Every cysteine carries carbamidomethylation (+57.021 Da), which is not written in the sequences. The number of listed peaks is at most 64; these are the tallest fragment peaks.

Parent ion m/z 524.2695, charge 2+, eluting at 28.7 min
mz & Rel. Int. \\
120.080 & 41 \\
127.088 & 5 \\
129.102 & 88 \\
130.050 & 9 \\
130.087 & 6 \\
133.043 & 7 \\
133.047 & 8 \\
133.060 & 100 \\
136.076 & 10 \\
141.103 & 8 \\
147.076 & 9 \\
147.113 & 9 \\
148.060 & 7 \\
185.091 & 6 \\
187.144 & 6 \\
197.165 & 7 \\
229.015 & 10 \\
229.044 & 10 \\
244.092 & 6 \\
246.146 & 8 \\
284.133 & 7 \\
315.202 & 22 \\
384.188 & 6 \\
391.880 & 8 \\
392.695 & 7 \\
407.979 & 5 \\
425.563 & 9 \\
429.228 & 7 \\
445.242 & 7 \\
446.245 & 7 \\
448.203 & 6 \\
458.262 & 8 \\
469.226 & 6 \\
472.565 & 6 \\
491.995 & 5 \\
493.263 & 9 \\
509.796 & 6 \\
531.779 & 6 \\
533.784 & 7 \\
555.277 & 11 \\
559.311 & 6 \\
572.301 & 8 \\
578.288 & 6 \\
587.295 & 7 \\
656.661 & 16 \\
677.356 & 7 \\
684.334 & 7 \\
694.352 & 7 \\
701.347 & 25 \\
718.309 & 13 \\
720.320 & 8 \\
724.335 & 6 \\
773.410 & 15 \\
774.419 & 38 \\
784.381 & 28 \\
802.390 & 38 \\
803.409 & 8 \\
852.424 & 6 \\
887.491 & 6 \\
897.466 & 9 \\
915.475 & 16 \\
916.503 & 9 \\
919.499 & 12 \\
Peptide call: KSLENETLN
ID confidence: firm, 99%
Mods: none
Calculated monoisotopic mass: 1046.5244 Da
Mass error: +0.0 ppm
Share of listed intensity explained: 32%
Cleavages seen: 5 of 8
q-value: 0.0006
Source protein: Eukaryotic translation initiation factor 4B (EIF4B, P23588)
Location: 444-452
Taxon: Homo sapiens
Observed mass: 1046.524 Da
Residues whose order the peaks leave open: K1-E4
Peak labels: 133.060 y1+ | 246.146 y2+ | 458.262 b4+ | 572.301 b5+ | 701.347 b6+ | 802.390 b7+ | 915.475 b8+ | 555.277 b5-NH3+ | 784.381 b7-H2O+ | 392.695 b7-H2O++ | 897.466 b8-H2O+

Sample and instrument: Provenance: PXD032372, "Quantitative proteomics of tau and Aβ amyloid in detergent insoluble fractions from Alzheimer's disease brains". The biological source of the sample is Homo sapiens. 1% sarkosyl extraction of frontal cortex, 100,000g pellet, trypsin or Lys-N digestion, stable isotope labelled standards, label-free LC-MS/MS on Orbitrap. The sample: material: frontal cortex; clinical group: Alzheimer's disease. Cleavage enzyme: Lys-N. Spectra were acquired by HCD fragmentation; the instrument was Orbitrap Eclipse.